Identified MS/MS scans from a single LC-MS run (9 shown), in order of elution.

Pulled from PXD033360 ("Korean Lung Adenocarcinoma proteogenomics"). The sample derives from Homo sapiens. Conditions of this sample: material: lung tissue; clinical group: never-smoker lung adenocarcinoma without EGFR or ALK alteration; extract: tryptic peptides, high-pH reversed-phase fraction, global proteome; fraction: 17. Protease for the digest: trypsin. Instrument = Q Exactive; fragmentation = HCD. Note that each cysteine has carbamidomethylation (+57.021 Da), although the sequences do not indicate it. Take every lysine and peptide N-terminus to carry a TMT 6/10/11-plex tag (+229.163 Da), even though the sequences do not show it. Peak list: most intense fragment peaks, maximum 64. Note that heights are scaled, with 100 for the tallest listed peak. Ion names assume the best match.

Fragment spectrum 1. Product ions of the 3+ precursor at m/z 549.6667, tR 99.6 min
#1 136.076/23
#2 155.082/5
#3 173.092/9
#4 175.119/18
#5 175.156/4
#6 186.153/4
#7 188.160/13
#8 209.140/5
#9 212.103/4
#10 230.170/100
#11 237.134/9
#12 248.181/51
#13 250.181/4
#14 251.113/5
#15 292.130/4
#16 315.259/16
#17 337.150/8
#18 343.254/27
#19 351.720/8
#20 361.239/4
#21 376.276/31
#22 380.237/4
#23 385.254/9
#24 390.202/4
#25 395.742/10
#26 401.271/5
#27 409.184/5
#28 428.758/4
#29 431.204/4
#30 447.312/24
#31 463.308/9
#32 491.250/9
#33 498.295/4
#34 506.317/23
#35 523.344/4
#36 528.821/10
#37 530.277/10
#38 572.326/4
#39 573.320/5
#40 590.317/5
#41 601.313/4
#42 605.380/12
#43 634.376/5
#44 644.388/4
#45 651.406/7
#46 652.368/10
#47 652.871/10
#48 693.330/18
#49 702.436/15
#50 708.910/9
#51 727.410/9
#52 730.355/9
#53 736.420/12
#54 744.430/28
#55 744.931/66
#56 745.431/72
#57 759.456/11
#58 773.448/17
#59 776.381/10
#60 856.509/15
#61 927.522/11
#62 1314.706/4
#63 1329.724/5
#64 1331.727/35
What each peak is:
376.276,y(1)
447.312,y(2)
605.380,y(4)
702.436,y(5)
351.720,y(5)^2
759.456,y(6)
856.509,y(7)
428.758,y(7)^2
652.368,y(10)^2
343.254,b(1)
506.317,b(2)
634.376,b(3)
395.742,b(4)^2
498.295,y(8)-17^2
773.448,b(4)-17
927.522,b(6)-17
315.259,a(1)
212.103,internal GPG
136.076,Y immonium
230.170,whole tag
652.871,y(10)^2+i
Plausible peptides:
* LYQRPGPGTAK via the M+1 peak: firm, 99%
Modifications: only the fixed ones
From protein: Alpha-N-acetylgalactosaminide alpha-2,6-sialyltransferase 1 (ST6GALNAC1, Q9NSC7)
Stretches of unproven order: G8-T9

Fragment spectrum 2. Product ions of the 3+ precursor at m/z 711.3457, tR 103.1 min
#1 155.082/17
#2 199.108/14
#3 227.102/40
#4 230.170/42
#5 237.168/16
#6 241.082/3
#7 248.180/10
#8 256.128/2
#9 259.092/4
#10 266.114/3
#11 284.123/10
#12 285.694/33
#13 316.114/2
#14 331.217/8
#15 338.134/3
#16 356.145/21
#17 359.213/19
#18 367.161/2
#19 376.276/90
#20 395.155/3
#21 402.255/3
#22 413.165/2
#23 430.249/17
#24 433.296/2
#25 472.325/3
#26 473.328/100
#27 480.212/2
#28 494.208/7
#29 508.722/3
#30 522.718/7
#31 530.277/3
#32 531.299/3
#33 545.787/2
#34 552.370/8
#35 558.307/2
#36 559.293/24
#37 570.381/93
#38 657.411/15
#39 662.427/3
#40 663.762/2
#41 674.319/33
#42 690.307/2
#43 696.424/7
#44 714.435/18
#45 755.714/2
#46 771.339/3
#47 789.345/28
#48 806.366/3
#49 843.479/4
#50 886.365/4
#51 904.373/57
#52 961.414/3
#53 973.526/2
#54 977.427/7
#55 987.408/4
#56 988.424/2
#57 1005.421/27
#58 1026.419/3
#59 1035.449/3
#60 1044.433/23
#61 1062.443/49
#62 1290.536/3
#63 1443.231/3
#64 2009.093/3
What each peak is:
376.276,y(1)
473.328,y(2)
237.168,y(2)^2
570.381,y(3)
285.694,y(3)^2
657.411,y(4)
714.435,y(5)
843.479,y(6)
359.213,b(1)
430.249,b(2)
559.293,b(3)
674.319,b(4)
789.345,b(5)
904.373,b(6)
1005.421,b(7)
1062.443,b(8)
552.370,y(3)-18
696.424,y(5)-18
771.339,b(5)-18
886.365,b(6)-18
987.408,b(7)-18
1044.433,b(8)-18
331.217,a(1)
402.255,a(2)
531.299,a(3)
977.427,a(7)
155.082,internal GP
199.108,internal PE-28
227.102,internal PE
241.082,internal EE-18
256.128,internal TGP
259.092,internal EE
266.114,internal GPE-18
284.123,internal GPE
316.114,internal AED
338.134,internal PEE-18
356.145,internal PEE
413.165,internal GPEE
230.170,whole tag
Plausible peptides:
* EAEDDDTGPEEGSPPK via the M+1 peak: good, 90%
Modifications: only the fixed ones
From protein: Trans-Golgi network integral membrane protein 2 (TGOLN2, O43493)
Stretches of unproven order: P9-E10

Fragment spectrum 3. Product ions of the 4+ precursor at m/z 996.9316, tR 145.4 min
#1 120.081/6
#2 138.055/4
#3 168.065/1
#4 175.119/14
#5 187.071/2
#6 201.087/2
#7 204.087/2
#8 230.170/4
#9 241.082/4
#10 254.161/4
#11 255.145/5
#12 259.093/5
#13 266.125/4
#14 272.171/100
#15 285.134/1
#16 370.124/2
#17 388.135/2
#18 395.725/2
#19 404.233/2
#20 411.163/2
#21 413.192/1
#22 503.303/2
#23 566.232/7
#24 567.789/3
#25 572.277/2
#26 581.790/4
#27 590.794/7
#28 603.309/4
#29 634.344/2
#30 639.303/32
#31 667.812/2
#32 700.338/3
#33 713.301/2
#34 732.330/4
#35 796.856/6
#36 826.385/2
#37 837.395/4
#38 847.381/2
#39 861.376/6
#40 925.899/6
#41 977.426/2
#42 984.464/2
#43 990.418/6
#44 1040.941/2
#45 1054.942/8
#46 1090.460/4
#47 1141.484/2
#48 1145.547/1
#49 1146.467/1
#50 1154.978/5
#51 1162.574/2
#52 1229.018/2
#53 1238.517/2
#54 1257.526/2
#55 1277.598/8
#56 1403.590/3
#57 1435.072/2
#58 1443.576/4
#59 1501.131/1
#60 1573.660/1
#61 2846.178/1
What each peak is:
175.119,y(1)
272.171,y(2)
572.277,y(5)
700.338,y(6)
837.395,y(7)
984.464,y(8)
404.233,b(2)
503.303,b(3)
634.344,b(4)
395.725,b(5)^2
1162.574,b(8)
581.790,b(8)^2
1277.598,b(9)
639.303,b(9)^2
667.812,b(10)^2
732.330,b(11)^2
796.856,b(12)^2
861.376,b(13)^2
925.899,b(14)^2
990.418,b(15)^2
1054.942,b(16)^2
1090.460,b(17)^2
1154.978,b(18)^2
1443.576,b(23)^2
1573.660,b(25)^2
254.161,y(2)-18
255.145,y(2)-17
1145.547,b(8)-17
1146.467,b(18)-17^2
1435.072,b(23)-17^2
187.071,internal GE
201.087,internal EA
241.082,internal EE-18
259.093,internal EE
266.125,internal HQ
285.134,internal FH
370.124,internal EEE-18
388.135,internal EEE
413.192,internal FHQ
120.081,F immonium
230.170,whole tag
Plausible peptides:
* SSVMRENEN(+0.98)GEEEEEEAEFGEEDLFHQQGDPR via the M+2 peak: good, 90%
Modifications: deamidation on N9
From protein: Lamin-B2 (LMNB2, Q03252)
Stretches of unproven order: S1-S2, E6-E8, F19-D23, Q28-D30

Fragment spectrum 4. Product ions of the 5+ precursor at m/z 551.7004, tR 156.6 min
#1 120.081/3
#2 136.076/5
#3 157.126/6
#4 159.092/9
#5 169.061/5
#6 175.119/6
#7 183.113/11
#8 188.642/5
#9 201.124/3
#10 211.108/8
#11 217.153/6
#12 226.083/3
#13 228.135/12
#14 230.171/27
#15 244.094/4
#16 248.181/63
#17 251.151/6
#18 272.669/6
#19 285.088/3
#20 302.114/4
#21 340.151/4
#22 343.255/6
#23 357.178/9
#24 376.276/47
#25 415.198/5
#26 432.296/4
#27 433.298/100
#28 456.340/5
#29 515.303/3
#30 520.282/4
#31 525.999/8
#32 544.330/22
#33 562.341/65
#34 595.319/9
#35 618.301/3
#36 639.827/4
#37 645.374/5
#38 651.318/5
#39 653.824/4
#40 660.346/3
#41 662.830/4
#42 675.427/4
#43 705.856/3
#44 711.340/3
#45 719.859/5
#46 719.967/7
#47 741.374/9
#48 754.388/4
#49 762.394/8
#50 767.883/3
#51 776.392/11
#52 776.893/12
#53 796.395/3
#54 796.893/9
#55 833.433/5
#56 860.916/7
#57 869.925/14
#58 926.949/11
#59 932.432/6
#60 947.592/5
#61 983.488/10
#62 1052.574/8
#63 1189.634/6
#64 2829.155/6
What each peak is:
376.276,y(1)
188.642,y(1)^2
433.298,y(2)
217.153,y(2)^2
562.341,y(3)
675.427,y(4)
343.255,b(1)
651.318,b(9)^2
776.392,b(11)^2
983.488,b(14)^2
544.330,y(3)-18
272.669,y(3)-18^2
767.883,b(11)-17^2
183.113,internal SI-18
201.124,internal SI
226.083,internal NE-18
244.094,internal NE
251.151,internal IH
302.114,internal WD
415.198,internal LWD
136.076,Y immonium
159.092,W immonium
230.171,whole tag
776.893,b(11)^2+i
Plausible peptides:
* LNEQYEHASIHLWDLLEGK via the M+1 peak: good, 90%
Modifications: only the fixed ones
From protein: Caprin-1 (CAPRIN1, Q14444)
Stretches of unproven order: N2-S9, I10-H11, L12-D14

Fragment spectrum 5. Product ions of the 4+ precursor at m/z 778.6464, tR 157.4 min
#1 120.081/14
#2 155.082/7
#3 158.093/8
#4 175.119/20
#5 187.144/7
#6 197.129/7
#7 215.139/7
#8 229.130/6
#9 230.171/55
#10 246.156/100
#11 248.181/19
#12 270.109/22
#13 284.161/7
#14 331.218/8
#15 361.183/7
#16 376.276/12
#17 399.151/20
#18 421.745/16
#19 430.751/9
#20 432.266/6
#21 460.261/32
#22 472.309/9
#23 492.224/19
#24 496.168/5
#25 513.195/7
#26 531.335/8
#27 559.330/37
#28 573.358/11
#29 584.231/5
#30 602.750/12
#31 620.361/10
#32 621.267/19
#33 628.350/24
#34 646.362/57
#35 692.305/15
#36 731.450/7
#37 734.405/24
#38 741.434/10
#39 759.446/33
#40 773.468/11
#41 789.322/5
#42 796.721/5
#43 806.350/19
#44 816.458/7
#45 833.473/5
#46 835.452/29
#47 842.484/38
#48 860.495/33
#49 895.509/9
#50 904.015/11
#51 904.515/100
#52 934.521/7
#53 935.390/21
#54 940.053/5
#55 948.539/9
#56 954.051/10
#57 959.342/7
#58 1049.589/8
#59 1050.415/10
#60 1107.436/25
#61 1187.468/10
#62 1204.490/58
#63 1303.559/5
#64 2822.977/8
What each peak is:
175.119,y(1)
246.156,y(2)
361.183,y(3)
492.224,y(4)
621.267,y(5)
692.305,y(6)
806.350,y(7)
935.390,y(8)
1050.415,y(9)
1107.436,y(10)
1204.490,y(11)
602.750,y(11)^2
1303.559,y(12)
331.218,b(1)
460.261,b(2)
559.330,b(3)
646.362,b(4)
759.446,b(5)
860.495,b(6)
773.468,b(10)^2
904.515,b(12)^2
954.051,b(13)^2
158.093,y(1)-17
229.130,y(2)-17
789.322,y(7)-17
1187.468,y(11)-17
628.350,b(4)-18
741.434,b(5)-18
842.484,b(6)-18
895.509,b(12)-18^2
432.266,a(2)
531.335,a(3)
731.450,a(5)
155.082,internal PG
187.144,internal LT-28
197.129,internal VP
215.139,internal LT
270.109,internal PGD
399.151,internal PGDE
472.309,internal NK
513.195,internal PGDEN
573.358,internal TNK
584.231,internal PGDENA
620.361,internal KFD
734.405,internal NKFD
120.081,F immonium
230.171,whole tag
Plausible peptides:
* TEVSLTLTNKFDVPGDENAEMDAR via the M+1 peak: firm, 99%
Modifications: only the fixed ones
From protein: Ras GTPase-activating-like protein IQGAP1 (IQGAP1, P46940)
Stretches of unproven order: L7-K10, F11-D12

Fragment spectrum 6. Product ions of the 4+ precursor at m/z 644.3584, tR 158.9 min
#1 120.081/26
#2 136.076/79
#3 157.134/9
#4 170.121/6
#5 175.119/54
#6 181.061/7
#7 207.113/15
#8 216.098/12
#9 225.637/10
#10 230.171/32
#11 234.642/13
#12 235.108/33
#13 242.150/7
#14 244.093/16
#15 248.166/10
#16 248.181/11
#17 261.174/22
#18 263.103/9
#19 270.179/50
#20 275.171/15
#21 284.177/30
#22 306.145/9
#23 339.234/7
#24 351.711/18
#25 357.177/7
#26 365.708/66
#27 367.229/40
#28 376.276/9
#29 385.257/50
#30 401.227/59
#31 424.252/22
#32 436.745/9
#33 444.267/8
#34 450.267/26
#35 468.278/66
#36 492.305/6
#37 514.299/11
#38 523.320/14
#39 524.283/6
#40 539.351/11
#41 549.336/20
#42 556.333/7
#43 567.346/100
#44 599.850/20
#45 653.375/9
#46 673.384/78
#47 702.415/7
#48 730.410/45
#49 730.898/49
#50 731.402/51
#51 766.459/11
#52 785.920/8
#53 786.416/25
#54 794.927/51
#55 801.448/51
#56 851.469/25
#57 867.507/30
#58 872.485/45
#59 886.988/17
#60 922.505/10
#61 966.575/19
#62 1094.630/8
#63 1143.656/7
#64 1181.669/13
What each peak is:
175.119,y(1)
385.257,y(3)
514.299,y(4)
492.305,y(8)^2
556.333,y(9)^2
599.850,y(10)^2
673.384,y(11)^2
730.898,y(12)^2
794.927,y(13)^2
851.469,y(14)^2
886.988,y(15)^2
922.505,y(16)^2
367.229,b(1)
468.278,b(2)
234.642,b(2)^2
567.346,b(3)
284.177,b(3)^2
730.410,b(4)
365.708,b(4)^2
801.448,b(5)
401.227,b(5)^2
872.485,b(6)
436.745,b(6)^2
653.375,y(5)-17
766.459,y(6)-17
867.507,y(7)-17
966.575,y(8)-17
1094.630,y(9)-17
1181.669,y(10)-17
785.920,y(13)-18^2
786.416,y(13)-17^2
450.267,b(2)-18
225.637,b(2)-18^2
549.336,b(3)-18
275.171,b(3)-18^2
339.234,a(1)
539.351,a(3)
702.415,a(4)
207.113,internal YA-28
216.098,internal SQ
235.108,internal YA
242.150,internal LQ
244.093,internal QD
263.103,internal DF
306.145,internal YAA
357.177,internal LQD
120.081,F immonium
136.076,Y immonium
230.171,whole tag
731.402,y(12)^2+i
Plausible peptides:
* HTVYAALQDFSQVTLREPLR via the M+1 peak: firm, 99%
Modifications: only the fixed ones
From protein: Cytoplasmic FMR1-interacting protein 1 (CYFIP1, Q7L576)
Stretches of unproven order: V13-R16, P18-L19

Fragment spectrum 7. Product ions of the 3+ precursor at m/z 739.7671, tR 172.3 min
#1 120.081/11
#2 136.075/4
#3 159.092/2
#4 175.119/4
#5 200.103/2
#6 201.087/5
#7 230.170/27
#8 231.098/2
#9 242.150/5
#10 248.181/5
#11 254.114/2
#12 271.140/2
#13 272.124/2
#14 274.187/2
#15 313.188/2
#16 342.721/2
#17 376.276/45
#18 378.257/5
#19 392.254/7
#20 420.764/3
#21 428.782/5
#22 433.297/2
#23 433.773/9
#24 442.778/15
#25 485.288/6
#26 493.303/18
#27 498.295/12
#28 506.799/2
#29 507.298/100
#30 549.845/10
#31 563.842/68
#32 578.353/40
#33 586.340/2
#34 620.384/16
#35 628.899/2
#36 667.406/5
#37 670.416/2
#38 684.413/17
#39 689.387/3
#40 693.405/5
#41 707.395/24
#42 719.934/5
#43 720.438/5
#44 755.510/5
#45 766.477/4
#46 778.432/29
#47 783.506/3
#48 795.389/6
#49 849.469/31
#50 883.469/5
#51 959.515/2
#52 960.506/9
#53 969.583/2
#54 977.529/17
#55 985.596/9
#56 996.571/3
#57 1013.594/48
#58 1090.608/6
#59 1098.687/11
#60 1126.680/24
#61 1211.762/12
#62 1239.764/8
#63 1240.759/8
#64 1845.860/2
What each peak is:
376.276,y(1)
578.353,y(3)
707.395,y(4)
778.432,y(5)
849.469,y(6)
977.529,y(7)
1090.608,y(8)
342.721,b(5)^2
783.506,b(6)
392.254,b(6)^2
442.778,b(7)^2
1013.594,b(8)
507.298,b(8)^2
1126.680,b(9)
563.842,b(9)^2
1239.764,b(10)
620.384,b(10)^2
684.413,b(11)^2
719.934,b(12)^2
689.387,y(4)-18
959.515,y(7)-18
960.506,y(7)-17
667.406,b(5)-17
766.477,b(6)-17
433.773,b(7)-18^2
996.571,b(8)-17
498.295,b(8)-18^2
755.510,a(6)
985.596,a(8)
1098.687,a(9)
1211.762,a(10)
200.103,internal QA
201.087,internal AE
231.098,internal TE
242.150,internal IQ
254.114,internal AAE-18
271.140,internal QAA
272.124,internal AAE
313.188,internal IQA
230.170,whole tag
720.438,b(12)^2+i
1240.759,b(10)+i
Plausible peptides:
* RVAGAVTELIQAAEAMK via the M+1 peak: firm, 99%
Modifications: only the fixed ones
From protein: Talin-2 (TLN2, Q9Y4G6)
Stretches of unproven order: R1-A5, A15-M16

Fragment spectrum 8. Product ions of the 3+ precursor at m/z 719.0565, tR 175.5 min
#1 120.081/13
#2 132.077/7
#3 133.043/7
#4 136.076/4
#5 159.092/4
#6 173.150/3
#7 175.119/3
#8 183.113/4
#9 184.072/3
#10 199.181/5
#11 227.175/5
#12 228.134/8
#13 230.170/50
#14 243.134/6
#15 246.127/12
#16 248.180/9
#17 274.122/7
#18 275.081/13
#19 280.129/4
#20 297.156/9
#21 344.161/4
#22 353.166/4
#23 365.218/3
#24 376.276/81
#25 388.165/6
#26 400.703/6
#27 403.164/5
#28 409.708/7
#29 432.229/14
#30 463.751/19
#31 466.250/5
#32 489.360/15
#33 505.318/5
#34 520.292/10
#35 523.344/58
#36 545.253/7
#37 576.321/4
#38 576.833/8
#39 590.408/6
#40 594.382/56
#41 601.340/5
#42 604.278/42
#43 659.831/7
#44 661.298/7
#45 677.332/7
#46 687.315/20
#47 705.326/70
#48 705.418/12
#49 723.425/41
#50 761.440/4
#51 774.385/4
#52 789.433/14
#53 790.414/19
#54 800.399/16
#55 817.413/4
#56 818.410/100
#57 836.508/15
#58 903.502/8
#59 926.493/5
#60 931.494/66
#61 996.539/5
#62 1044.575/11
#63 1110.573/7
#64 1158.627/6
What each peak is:
376.276,y(1)
523.344,y(2)
594.382,y(3)
723.425,y(4)
836.508,y(5)
996.539,y(6)
1110.573,y(7)
432.229,b(2)
604.278,b(4)
705.326,b(5)
818.410,b(6)
931.494,b(7)
1044.575,b(8)
1158.627,b(9)
705.418,y(4)-18
687.315,b(5)-18
800.399,b(6)-18
677.332,a(5)
790.414,a(6)
903.502,a(7)
199.181,internal IL-28
227.175,internal IL
228.134,internal LN
243.134,internal LE
246.127,internal CL-28
274.122,internal CL
275.081,internal NC
388.165,internal LNC
403.164,internal CLE
120.081,F immonium
133.043,C(cam) immonium
230.170,whole tag
Plausible peptides:
* SDGDTILLNCLEAFK via the M+1 peak: firm, 99%
Modifications: only the fixed ones
From protein: Zinc finger FYVE domain-containing protein 26 (ZFYVE26, Q68DK2)
Stretches of unproven order: S1-D2, G3-D4

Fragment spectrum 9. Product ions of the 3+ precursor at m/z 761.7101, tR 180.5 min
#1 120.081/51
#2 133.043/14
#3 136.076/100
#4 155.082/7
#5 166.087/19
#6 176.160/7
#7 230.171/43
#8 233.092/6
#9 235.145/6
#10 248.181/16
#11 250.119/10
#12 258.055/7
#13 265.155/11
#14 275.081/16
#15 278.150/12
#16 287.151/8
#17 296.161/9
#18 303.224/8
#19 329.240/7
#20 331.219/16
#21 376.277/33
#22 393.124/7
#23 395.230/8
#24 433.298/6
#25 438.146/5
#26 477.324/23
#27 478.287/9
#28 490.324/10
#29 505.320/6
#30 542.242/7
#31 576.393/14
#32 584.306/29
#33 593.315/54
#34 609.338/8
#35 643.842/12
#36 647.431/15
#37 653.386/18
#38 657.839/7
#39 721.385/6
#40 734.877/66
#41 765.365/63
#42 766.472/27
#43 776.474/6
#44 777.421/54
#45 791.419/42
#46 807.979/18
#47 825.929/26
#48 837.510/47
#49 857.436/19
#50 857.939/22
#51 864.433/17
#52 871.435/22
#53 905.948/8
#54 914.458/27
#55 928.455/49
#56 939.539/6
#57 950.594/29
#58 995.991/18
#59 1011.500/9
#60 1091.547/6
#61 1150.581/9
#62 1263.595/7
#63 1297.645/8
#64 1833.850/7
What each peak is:
166.087,y(1)
265.155,y(2)
331.219,b(1)
478.287,b(2)
593.315,b(3)
765.365,b(5)
864.433,b(6)
1011.500,b(7)
584.306,b(8)^2
657.839,b(9)^2
734.877,b(11)^2
791.419,b(12)^2
871.435,b(13)^2
928.455,b(14)^2
1150.581,b(8)-17
1297.645,b(9)-17
303.224,a(1)
155.082,internal PG
275.081,internal CN
438.146,internal CNY
542.242,internal PGLCN
120.081,F immonium
133.043,C(cam) immonium
136.076,Y immonium
230.171,whole tag
Plausible peptides:
* TFDGDVFRFPGLCNYVF: firm, 99%
Modifications: only the fixed ones
Stretches of unproven order: G4-D5, P10-G11